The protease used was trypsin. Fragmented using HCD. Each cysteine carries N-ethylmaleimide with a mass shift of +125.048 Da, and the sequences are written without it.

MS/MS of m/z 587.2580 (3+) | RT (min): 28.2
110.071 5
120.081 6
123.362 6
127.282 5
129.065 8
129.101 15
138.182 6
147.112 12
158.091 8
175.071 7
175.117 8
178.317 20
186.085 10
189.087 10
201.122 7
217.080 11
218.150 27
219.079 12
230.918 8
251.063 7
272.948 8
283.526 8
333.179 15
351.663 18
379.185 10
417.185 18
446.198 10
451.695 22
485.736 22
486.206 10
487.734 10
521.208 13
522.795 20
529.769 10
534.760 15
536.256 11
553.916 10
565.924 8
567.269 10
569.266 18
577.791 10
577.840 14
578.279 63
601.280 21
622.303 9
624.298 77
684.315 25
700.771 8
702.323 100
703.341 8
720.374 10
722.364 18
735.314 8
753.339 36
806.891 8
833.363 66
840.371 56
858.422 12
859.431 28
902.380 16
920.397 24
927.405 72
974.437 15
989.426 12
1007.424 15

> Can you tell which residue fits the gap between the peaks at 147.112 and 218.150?
Between the peaks lies a gap of 71.038, matching alanine (A), for which the residue mass is 71.037.

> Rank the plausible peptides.
M(+15.99)ARPETMSSEGSFDAK [confident]

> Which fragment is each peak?
120.081 -> immonium F, 129.101 -> y1-H2O, 147.112 -> y1, 175.071 -> internal SS, 189.087 -> internal SE-CO, 201.122 -> y2-NH3, 217.080 -> internal SE, 218.150 -> y2, 219.079 -> b2, 333.179 -> y3, 351.663 -> b6(2+), 417.185 -> b7(2+), 451.695 -> b8-H2O(2+), 521.208 -> y10-NH3(2+), 565.924 -> p-CH4SO(3+), 567.269 -> y5, 601.280 -> b5, 624.298 -> y6, 684.315 -> b6-H2O, 702.323 -> b6, 753.339 -> y7, 833.363 -> b7, 840.371 -> y8, 902.380 -> b8-H2O, 920.397 -> b8, 927.405 -> y9, 989.426 -> b9-H2O, 1007.424 -> b9

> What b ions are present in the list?
b2, b5, b6, b7, b8 and b9.

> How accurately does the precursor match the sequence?
With a calculated m/z of 587.2590, the error comes to -1.8 ppm.

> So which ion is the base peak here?
The ion b6 gives the peak at m/z 702.323; it corresponds to the first 6 residues (MARPET), charge 1+.

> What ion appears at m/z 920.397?
m/z 920.397 is identified as b8, representing the first 8 residues (MARPETMS), charge 1+.